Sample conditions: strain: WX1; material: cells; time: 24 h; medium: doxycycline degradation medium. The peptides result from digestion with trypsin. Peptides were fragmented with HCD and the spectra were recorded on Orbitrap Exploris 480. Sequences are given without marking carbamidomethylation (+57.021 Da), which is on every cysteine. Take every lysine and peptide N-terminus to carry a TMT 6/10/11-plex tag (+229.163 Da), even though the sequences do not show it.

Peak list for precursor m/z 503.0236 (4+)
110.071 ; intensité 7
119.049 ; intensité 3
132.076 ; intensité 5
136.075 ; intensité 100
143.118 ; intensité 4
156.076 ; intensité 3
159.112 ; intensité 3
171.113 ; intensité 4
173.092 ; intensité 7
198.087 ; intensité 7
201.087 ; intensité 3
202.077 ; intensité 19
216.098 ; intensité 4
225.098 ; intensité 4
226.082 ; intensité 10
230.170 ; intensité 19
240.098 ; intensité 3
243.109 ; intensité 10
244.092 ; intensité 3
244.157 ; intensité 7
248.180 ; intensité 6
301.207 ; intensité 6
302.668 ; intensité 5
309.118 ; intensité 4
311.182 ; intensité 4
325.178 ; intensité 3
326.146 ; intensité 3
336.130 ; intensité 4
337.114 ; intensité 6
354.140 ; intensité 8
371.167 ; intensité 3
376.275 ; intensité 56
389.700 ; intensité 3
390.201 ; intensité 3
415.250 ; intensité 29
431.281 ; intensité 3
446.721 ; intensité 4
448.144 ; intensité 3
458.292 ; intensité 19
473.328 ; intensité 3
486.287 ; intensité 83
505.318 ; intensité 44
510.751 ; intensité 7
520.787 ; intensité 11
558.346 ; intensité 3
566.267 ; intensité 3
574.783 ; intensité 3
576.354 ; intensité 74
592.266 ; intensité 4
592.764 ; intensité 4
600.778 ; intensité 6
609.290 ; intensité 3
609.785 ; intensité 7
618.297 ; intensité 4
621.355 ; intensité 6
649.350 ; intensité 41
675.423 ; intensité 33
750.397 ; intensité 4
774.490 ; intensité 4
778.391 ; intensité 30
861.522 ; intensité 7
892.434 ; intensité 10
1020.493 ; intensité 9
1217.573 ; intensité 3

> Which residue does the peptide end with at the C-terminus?
Lysine, written K.

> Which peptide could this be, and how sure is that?
ANAYENQQSVVAEK
How sure: confident, 99%

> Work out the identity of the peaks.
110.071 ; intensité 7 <unassigned>
119.049 ; intensité 3 <unassigned>
132.076 ; intensité 5 <unassigned>
136.075 ; intensité 100 <imm(Y)>
143.118 ; intensité 4 <int. VA-CO>
156.076 ; intensité 3 <unassigned>
159.112 ; intensité 3 <unassigned>
171.113 ; intensité 4 <int. VA>
173.092 ; intensité 7 <int. AE-CO>
198.087 ; intensité 7 <int. QS-H2O>
201.087 ; intensité 3 <int. AE>
202.077 ; intensité 19 <unassigned>
216.098 ; intensité 4 <int. QS>
225.098 ; intensité 4 <unassigned>
226.082 ; intensité 10 <int. EN-H2O>
230.170 ; intensité 19 <intact tag>
240.098 ; intensité 3 <unassigned>
243.109 ; intensité 10 <int. NQ>
244.092 ; intensité 3 <int. EN>
244.157 ; intensité 7 <y2-H2O(2+)>
248.180 ; intensité 6 <unassigned>
301.207 ; intensité 6 <b1>
302.668 ; intensité 5 <unassigned>
309.118 ; intensité 4 <unassigned>
311.182 ; intensité 4 <unassigned>
325.178 ; intensité 3 <unassigned>
326.146 ; intensité 3 <unassigned>
336.130 ; intensité 4 <unassigned>
337.114 ; intensité 6 <unassigned>
354.140 ; intensité 8 <unassigned>
371.167 ; intensité 3 <int. NQQ>
376.275 ; intensité 56 <y1>
389.700 ; intensité 3 <unassigned>
390.201 ; intensité 3 <unassigned>
415.250 ; intensité 29 <b2>
431.281 ; intensité 3 <unassigned>
446.721 ; intensité 4 <unassigned>
448.144 ; intensité 3 <unassigned>
458.292 ; intensité 19 <a3>
473.328 ; intensité 3 <unassigned>
486.287 ; intensité 83 <b3>
505.318 ; intensité 44 <y2>
510.751 ; intensité 7 <unassigned>
520.787 ; intensité 11 <unassigned>
558.346 ; intensité 3 <y3-H2O>
566.267 ; intensité 3 <unassigned>
574.783 ; intensité 3 <unassigned>
576.354 ; intensité 74 <y3>
592.266 ; intensité 4 <unassigned>
592.764 ; intensité 4 <unassigned>
600.778 ; intensité 6 <unassigned>
609.290 ; intensité 3 <unassigned>
609.785 ; intensité 7 <unassigned>
618.297 ; intensité 4 <unassigned>
621.355 ; intensité 6 <a4>
649.350 ; intensité 41 <b4>
675.423 ; intensité 33 <y4>
750.397 ; intensité 4 <a5>
774.490 ; intensité 4 <y5>
778.391 ; intensité 30 <b5>
861.522 ; intensité 7 <y6>
892.434 ; intensité 10 <b6>
1020.493 ; intensité 9 <b7>
1217.573 ; intensité 3 <b9-H2O>